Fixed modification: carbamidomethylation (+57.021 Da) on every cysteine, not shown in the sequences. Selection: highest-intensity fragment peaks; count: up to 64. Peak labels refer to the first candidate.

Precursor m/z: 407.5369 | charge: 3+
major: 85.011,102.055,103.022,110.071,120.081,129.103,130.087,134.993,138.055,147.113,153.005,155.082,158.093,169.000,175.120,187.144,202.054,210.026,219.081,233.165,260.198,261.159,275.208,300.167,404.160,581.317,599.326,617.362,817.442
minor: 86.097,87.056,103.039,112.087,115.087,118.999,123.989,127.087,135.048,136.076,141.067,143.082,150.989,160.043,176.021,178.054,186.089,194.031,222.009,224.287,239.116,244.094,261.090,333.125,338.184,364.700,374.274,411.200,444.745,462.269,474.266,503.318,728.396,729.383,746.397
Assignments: 147.113 -> y1 | 129.103 -> y1-H2O | 130.087 -> y1-NH3 | 102.055 -> E immonium | 817.442 -> y7 | 275.208 -> y2 | 155.082 -> b2-CH4SO | 219.081 -> b2 | 617.362 -> y5 | 404.160 -> b4 | 746.397 -> y6 | 333.125 -> b3 | 503.318 -> y4 | 444.745 -> y8²⁺ | 411.200 -> b5-CH4SO | 87.056 -> N immonium | 364.700 -> y6-H2O²⁺ | 374.274 -> y3 | 729.383 -> y6-NH3 | 728.396 -> y6-H2O
Match: AM(ox)NAAENEVKK (0.99)
Formula: C49H85N15O19S
Theoretical neutral mass: 1219.5867 Da
Precursor mass error: +1.8 ppm
Cleavages seen: 9 of 10
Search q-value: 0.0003
Residues whose order the peaks leave open: A1-M2

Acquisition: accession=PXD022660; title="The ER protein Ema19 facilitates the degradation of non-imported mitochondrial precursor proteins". Species in the dataset: Chlamydomonas reinhardtii and Saccharomyces cerevisiae. The sample: material: cell lysate; medium: full medium with 2% glucose; extract: GFP-Trap co-immunoprecipitation, on-bead tryptic digest. The digesting enzyme was trypsin. Instrument: Q Exactive HF. Fragment peaks have been charge-reduced to 1+ wherever their charge could be determined.